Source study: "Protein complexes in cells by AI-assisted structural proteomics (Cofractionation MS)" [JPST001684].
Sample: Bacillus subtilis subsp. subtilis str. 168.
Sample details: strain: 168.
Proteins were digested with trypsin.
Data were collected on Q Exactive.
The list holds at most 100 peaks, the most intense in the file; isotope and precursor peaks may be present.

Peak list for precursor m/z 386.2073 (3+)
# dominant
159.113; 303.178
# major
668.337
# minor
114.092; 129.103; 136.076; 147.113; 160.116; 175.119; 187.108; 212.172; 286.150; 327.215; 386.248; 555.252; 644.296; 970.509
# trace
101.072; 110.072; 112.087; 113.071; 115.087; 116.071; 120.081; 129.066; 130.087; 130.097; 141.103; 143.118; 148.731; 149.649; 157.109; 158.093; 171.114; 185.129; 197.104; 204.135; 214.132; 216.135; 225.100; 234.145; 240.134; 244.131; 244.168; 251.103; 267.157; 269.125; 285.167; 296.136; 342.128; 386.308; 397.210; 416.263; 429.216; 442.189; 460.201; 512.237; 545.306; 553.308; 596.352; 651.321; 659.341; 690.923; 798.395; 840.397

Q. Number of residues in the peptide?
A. 10 residues.

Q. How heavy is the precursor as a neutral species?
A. 1155.600 Da, calculated as (m/z − 1.00728) × 3.

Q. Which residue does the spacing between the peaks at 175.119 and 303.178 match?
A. The residue mass of glutamine (Q) is 128.059, which matches the gap of 128.059.

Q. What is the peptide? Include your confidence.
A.
  SVIGRPEDQR - 99%

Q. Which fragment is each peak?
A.
m/z 101.07: imm(Q)
m/z 112.09: imm(R-NH3)
m/z 143.12: int(IG-CO)
m/z 157.11: y1-H2O
m/z 158.09: y1-NH3
m/z 159.11: a2
m/z 160.12: a2 isotope
m/z 171.11: int(IG)
m/z 175.12: y1
m/z 187.11: b2
m/z 214.13: int(GR)
m/z 285.17: y2-H2O
m/z 286.15: y2-NH3
m/z 303.18: y2
m/z 327.22: int(IGR)
m/z 342.13: int(PED)
m/z 429.22: y7++
m/z 644.30: y5
m/z 840.40: y7-NH3
m/z 970.51: y8

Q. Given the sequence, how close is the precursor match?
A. theoretical_mz=386.2072; error=+0.4 ppm.

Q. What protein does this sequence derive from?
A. Large ribosomal subunit protein uL30 (rpmD, P19947), residues 11 to 20.

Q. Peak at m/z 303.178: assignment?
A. The identity of the m/z 303.178 peak is y2: the last 2 residues (QR), charge 1+.

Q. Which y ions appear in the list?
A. y1, y2, y5, y7 and y8.